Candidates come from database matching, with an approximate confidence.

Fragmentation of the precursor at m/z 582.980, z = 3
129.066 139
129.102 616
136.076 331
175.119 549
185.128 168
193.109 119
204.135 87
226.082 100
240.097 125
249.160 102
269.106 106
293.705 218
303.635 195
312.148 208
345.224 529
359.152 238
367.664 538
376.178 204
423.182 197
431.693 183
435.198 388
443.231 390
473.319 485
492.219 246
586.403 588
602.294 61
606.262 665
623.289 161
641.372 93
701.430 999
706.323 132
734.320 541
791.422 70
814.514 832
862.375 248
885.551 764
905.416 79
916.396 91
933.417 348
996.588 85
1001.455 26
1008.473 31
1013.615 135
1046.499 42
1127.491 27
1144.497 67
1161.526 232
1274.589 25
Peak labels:
701.43 y6+
814.51 y7+
885.55 y8+
606.26 b5+
586.40 y5+
175.12 y1+
734.32 b6+
367.66 b6++
345.22 y3+
473.32 y4+
435.20 b3+
933.42 b8+
136.08 immonium Y
862.38 b7+
492.22 b4+
359.15 b6-NH3++
1161.53 b10+
293.71 y5++
423.18 b7-NH3++
303.64 b5++
431.69 b7++
185.13 int(AL)
1013.62 y9+
706.32 a6+
916.40 b8-NH3+
996.59 y9-NH3+
905.42 a8+
1144.50 b10-NH3+
1046.50 b9+
Candidate: RYDGNQQALDLKGLR
Certainty: very strong, 99%
Calculated mass: 1745.9173 Da
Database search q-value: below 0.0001
Protein: Nuclear RNA export factor 1 (Nxf1, Q99JX7)
Location: 218-232
Protein's organism: Mus musculus
Residues the ladder does not order: R1-D3, G13-L14

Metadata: The sample comes from Mus musculus. Recorded for this sample: material: nuclear extract; extract: GFP-trap immunoprecipitate. The peptides come from proteins digested with trypsin. The instrument in this experiment was Q Exactive HF-X; ions were fragmented by HCD.